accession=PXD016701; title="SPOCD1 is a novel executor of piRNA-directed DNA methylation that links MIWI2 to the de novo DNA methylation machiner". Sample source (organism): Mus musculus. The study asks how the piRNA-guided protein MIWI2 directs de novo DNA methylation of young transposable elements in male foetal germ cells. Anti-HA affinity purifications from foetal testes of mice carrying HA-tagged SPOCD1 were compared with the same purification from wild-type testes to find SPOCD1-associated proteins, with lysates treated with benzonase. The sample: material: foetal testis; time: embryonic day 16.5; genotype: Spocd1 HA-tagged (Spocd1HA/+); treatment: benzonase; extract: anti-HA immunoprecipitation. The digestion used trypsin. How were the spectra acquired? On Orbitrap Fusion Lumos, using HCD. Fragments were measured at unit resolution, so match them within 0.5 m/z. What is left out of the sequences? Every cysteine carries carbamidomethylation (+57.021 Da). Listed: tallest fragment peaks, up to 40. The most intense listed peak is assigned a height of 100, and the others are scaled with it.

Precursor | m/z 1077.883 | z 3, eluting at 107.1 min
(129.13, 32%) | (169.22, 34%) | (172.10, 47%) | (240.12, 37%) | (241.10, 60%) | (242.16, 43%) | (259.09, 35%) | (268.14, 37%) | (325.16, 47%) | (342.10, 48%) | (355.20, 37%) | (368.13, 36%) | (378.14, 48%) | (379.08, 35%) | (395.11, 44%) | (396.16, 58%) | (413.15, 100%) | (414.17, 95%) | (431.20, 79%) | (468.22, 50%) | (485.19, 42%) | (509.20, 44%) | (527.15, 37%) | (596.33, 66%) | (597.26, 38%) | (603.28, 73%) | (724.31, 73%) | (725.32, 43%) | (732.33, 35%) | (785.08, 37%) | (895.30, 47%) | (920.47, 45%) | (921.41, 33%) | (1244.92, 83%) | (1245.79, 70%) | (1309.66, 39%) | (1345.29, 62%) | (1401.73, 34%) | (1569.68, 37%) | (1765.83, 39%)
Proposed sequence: NGSTAIAEPVASLQKPVPVFGCIYEAQQEK
Probability correct: 90%
Modified residues: only the fixed ones
Monoisotopic mass: 3230.6282 Da
Matched intensity: 36%
Bond coverage: 9 of 29
Neutral mass: 3230.627 Da
Residues whose order the peaks leave open: N1-G2, T4-A5, I6-A7, P9-V17, P18-I23, A26-K30
Marked peaks:
| m/z | ion |
|---|---|
| 413.15 | b5-H2O |
| 1244.92 | y22²⁺ |
| 431.20 | b5 |
| 603.28 | y5 |
| 241.10 | b3-H2O |
| 342.10 | b4-H2O |
| 895.30 | y7 |
| 172.10 | b2 |
| 1309.66 | y23²⁺ |
| 785.08 | y13²⁺ |
| 732.33 | y6 |
| 259.09 | b3 |
| 129.13 | y1-H2O |